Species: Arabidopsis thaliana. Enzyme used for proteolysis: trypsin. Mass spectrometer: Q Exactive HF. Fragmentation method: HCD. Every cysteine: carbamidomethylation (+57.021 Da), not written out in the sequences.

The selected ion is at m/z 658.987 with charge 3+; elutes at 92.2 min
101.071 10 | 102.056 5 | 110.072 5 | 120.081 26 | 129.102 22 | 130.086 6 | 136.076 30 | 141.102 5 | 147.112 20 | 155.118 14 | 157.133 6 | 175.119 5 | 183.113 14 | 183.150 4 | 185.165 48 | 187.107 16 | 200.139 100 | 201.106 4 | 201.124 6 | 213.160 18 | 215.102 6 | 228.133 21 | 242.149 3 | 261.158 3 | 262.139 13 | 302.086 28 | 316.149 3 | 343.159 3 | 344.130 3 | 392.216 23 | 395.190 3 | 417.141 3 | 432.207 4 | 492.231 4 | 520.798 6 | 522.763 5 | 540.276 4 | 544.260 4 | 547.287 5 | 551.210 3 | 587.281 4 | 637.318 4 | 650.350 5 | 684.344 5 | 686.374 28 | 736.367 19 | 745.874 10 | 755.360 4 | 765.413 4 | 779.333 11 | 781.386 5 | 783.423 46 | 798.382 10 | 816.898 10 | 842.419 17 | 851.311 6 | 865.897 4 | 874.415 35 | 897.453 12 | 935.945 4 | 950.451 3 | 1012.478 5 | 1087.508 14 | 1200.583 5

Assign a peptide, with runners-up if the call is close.
1. NIDATM(ox)ILHDVPFTEDK [confident, 99%]

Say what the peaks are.
102.056: imm(E)
110.072: imm(H)
120.081: imm(F)
129.102: y1-H2O+
130.086: y1-NH3+
147.112: y1+
200.139: a2+
228.133: b2+
262.139: y2+
343.159: b3+
492.231: y4+
544.260: y9++
781.386: y13++
816.898: y14++
842.419: y15-CH4SO++
865.897: y15-NH3++
874.415: y15++
950.451: y8+
1087.508: y9+
1200.583: y10+

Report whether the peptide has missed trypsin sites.
Missed sites: 0.

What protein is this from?
4-hydroxy-3-methylbut-2-en-1-yl diphosphate synthase (ferredoxin), chloroplastic (ISPG, F4K0E8), residues 535 to 551; it is shared, with other genes numbering 2.